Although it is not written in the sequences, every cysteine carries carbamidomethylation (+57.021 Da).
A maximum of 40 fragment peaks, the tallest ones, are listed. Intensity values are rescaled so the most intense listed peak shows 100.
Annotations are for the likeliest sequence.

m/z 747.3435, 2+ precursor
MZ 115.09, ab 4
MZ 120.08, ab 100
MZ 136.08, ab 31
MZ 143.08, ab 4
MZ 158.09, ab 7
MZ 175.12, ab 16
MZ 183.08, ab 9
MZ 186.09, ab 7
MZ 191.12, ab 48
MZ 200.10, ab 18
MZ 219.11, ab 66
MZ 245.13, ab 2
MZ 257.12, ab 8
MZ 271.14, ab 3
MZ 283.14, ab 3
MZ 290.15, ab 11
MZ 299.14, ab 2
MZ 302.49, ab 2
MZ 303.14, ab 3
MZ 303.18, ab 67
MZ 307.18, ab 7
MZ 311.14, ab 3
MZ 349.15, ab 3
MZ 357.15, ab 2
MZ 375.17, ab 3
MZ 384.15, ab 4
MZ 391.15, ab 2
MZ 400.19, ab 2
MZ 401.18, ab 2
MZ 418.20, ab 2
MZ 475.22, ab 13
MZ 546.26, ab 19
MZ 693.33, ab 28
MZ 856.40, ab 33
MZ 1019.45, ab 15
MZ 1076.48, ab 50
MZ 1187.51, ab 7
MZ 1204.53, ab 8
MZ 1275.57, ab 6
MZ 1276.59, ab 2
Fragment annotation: y1 at 175.12, y3 at 303.18, y6 at 546.26, y7 at 693.33, y8 at 856.40, y11 at 1204.53, y12 at 1275.57, b2 at 219.11, b3 at 290.15, b4 at 418.20, b5 at 475.22, b9 at 1019.45, b10 at 1076.48, y1-17 at 158.09, y11-17 at 1187.51, b4-18 at 400.19, b4-17 at 401.18, a2 at 191.12, int AA-28 at 115.09, int AA at 143.08, int QG at 186.09, int AQ at 200.10, int AQG at 257.12, int AAQ at 271.14, int YF-28 at 283.14, int YF at 311.14, int QGY at 349.15, int GYY at 384.15, Imm-F at 120.08, Imm-Y at 136.08
Possible identities:
* FAAQGYYFAGDGAR (very strong)
PTMs: none
Chemical formula: C69H92N18O20
Theoretical neutral mass: 1492.6735 Da
Mass error: -0.7 ppm
Neutral mass: 1492.672 Da
Order taken from the database: F1-A2, G12-A13

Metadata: The material is from Microbacterium sp. LEw-1055. Sample conditions: strain: Viu22. Peptides were produced with trypsin as the protease. Run on Q Exactive HF.